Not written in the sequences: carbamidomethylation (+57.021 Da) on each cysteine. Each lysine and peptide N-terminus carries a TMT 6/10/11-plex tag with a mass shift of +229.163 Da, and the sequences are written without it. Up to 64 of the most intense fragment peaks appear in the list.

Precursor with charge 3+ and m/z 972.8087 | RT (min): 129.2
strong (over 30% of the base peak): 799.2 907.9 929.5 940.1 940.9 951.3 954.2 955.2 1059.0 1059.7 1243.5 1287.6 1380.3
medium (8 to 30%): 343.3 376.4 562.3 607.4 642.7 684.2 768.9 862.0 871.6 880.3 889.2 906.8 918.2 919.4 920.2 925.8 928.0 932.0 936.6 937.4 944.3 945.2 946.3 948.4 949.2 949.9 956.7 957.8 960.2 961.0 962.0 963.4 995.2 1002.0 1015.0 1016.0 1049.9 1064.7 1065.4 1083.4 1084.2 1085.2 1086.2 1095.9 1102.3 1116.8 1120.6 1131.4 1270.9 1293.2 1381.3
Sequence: LPEDDERPPEEYDQPWEWK (confidence 0.99)
Mods: only the fixed ones; Molecular formula: C127[13C]8H192N28[15N]2O42; Precursor mass error: +0.8 ppm; Share of listed intensity explained: 34%; Bond coverage: 8 of 18; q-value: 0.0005; Protein match: SH2 domain-containing adapter protein F (SHF, Q7M4L6); Species: Homo sapiens; Measured neutral mass: 2915.404 Da; Order not fixed by the main ion series: P2-D4, R7-E11, Y12-D13, Q14-E17
Fragment ions:
562.3: y2
684.2: b4
768.9: b11^2
799.2: b5
907.9: b13^2
928.0: b6
995.2: y13^2
1059.7: y14^2
1085.2: y6-17
1086.2: y6-17 13C
1102.3: y6
1116.8: y15^2
1270.9: b18^2
1287.6: y18^2
1380.3: y8
1381.3: y8 13C

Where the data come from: This sample is of Homo sapiens origin. The sample: run type: fraction series; material: hiPSC-derived pancreatic endocrine cells and adult pancreatic islets (mixed in TMT pool); extract: basic pH reversed-phase peptide fraction. The proteins underwent trypsin digestion. Setup: Orbitrap Fusion, CID. Fragments were measured at unit resolution, so match them within 0.5 m/z.